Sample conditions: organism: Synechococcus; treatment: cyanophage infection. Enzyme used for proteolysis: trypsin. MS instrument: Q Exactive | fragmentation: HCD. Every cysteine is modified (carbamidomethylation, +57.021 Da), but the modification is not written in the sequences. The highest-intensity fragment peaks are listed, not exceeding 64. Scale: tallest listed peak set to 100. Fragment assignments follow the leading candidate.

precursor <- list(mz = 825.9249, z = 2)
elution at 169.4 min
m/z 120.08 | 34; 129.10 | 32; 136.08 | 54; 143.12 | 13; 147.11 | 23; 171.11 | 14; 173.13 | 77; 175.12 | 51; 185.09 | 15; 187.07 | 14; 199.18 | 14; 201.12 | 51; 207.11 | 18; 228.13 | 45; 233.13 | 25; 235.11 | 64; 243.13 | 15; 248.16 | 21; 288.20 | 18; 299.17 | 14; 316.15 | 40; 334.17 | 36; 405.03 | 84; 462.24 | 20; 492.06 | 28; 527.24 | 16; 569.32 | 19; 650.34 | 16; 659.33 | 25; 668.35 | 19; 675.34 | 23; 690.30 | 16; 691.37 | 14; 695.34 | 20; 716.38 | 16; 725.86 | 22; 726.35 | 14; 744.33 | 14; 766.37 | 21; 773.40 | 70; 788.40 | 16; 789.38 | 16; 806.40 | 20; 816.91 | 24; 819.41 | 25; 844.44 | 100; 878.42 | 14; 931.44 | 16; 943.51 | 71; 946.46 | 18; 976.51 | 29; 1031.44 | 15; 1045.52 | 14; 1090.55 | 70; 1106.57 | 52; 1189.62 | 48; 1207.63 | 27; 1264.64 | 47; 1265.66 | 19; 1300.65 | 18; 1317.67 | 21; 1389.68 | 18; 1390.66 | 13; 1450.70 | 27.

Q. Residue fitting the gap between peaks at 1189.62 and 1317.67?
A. The interval measures 128.05 and matches glutamine (Q), residue mass 128.06.

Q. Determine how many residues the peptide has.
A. 15 residues.

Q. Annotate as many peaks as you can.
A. 147.11: y1, 248.16: y2, 691.37: y6, 806.40: y7, 976.51: y9, 1090.55: y10, 1189.62: y11, 1317.67: y12, 659.33: y12²⁺, 235.11: b2, 334.17: b3, 462.24: b4, 675.34: b6, 129.10: y1-H2O, 788.40: y7-H2O, 789.38: y7-NH3, 1300.65: y12-NH3, 650.34: y12-H2O²⁺, 207.11: a2, 816.91: precursor-H2O²⁺, 299.17: int AVQ, 136.08: Imm-Y

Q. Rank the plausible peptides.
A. YAVQVNGLDCLAVTK
Reliability: 99%

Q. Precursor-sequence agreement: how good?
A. The calculated m/z equals 825.9296; accordingly, the error equals -5.7 ppm.